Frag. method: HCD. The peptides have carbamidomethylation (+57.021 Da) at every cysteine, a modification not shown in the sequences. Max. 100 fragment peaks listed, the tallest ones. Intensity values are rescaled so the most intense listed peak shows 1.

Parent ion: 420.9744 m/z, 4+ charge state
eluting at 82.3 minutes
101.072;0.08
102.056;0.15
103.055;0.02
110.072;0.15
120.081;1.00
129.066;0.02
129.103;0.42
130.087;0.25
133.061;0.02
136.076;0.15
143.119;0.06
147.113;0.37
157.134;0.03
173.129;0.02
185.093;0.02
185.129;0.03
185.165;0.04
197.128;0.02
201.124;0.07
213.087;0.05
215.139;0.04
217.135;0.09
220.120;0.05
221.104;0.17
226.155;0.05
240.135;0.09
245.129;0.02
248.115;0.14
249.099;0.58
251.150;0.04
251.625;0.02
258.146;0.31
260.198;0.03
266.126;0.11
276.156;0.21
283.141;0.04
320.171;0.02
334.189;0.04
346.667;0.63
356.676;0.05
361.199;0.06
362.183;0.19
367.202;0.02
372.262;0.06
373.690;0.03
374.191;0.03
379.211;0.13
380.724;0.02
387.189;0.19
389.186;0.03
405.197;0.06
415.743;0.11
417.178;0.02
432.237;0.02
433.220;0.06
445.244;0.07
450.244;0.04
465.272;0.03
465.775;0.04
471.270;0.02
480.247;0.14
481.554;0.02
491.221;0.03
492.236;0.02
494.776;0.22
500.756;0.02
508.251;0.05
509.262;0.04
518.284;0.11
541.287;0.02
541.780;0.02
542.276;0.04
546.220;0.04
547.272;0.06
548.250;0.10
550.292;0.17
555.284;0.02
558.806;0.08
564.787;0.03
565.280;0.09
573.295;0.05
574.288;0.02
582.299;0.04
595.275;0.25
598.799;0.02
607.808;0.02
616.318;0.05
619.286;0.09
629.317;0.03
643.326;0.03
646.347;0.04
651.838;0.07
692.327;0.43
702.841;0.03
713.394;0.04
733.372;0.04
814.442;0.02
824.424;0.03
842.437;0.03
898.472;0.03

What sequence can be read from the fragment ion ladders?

At charge 4+, a precursor m/z of 420.9744 gives a neutral mass of 1679.868 Da.

The y ladder begins at 19.018 (water plus a proton) and is read from the C-terminus:
y1 147.113: +128.095 = K
y2 276.156: +129.043 = E
y3 405.197: +129.041 = E
y4 518.284: +113.087 = L/I
y5 646.347: +128.063 = Q
y6 733.372: +87.025 = S
The gap from the last y ion to the whole peptide (MH+) is 947.50, which corresponds to a gap that this step does not resolve

Here is the b series, read from the N-terminus and starting from a proton (1.007):
b2 266.126: +265.119 = a gap, perhaps H + Q
b3 379.211: +113.085 = L/I
b4 450.244: +71.033 = A
b5 565.280: +115.036 = D

From b 565.280, y 733.372 and the neutral mass: 383.23 = a gap that this step does not resolve

These steps get as far as <gap 265.119>LAD<gap 383.23>SQLEEK, leaving the gaps open. L = Leu or Ile.

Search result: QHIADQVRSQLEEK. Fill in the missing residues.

QH accounts for the 265.119 gap (calc. 265.117).
QVR accounts for the 383.23 gap (calc. 383.228).
Peptide mass: 1679.859 Da (calculated).

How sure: secure, 99%
Peak identities: [(147.113, "y1"), (276.156, "y2"), (405.197, "y3"), (518.284, "y4"), (646.347, "y5"), (733.372, "y6"), (445.244, "y7^2"), (494.776, "y8^2"), (558.806, "y9^2"), (616.318, "y10^2"), (651.838, "y11^2"), (266.126, "b2"), (379.211, "b3"), (450.244, "b4"), (565.280, "b5"), (283.141, "b5^2"), (582.299, "b10^2"), (129.103, "y1-H2O"), (130.087, "y1-NH3"), (258.146, "y2-H2O"), (387.189, "y3-H2O"), (629.317, "y5-NH3"), (550.292, "y9-NH3^2"), (607.808, "y10-NH3^2"), (643.326, "y11-NH3^2"), (248.115, "b2-H2O"), (249.099, "b2-NH3"), (361.199, "b3-H2O"), (362.183, "b3-NH3"), (432.237, "b4-H2O"), (433.220, "b4-NH3"), (548.250, "b5-NH3"), (509.262, "b9-H2O^2"), (573.295, "b10-H2O^2"), (101.072, "a1"), (157.134, "internal IA-CO"), (185.129, "internal IA"), (251.150, "internal HI"), (471.270, "internal QVRS"), (102.056, "immonium E"), (110.072, "immonium H")]